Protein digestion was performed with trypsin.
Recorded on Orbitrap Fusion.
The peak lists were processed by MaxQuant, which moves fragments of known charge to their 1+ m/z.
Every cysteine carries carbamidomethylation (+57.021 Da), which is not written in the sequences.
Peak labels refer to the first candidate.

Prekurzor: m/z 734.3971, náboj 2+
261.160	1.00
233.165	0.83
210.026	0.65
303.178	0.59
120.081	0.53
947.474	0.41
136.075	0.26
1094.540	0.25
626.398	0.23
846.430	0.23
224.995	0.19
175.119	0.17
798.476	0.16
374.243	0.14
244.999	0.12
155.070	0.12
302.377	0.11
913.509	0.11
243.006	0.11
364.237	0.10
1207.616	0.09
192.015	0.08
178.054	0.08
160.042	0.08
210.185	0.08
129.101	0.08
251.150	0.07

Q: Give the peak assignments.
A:
y1 +R	175.119
y2 +Q	303.178
y7	846.430
y8 +T	947.474
y9 +F	1094.540
y10 +L	1207.616
b2 +IF	261.160
b3 +L	374.243
a2	233.165
imm. F	120.081

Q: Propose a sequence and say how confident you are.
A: IFLFTLSDLDQR - 99%

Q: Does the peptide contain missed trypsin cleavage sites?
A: No missed sites.

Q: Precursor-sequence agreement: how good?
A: +1.8 ppm, based on a calculated m/z of 734.3957.

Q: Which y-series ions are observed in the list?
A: y1, y2, y7, y8, y9 and y10.

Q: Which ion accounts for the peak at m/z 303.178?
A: The peak at m/z 303.178 belongs to y2, i.e. the last 2 residues (QR), charge 1+.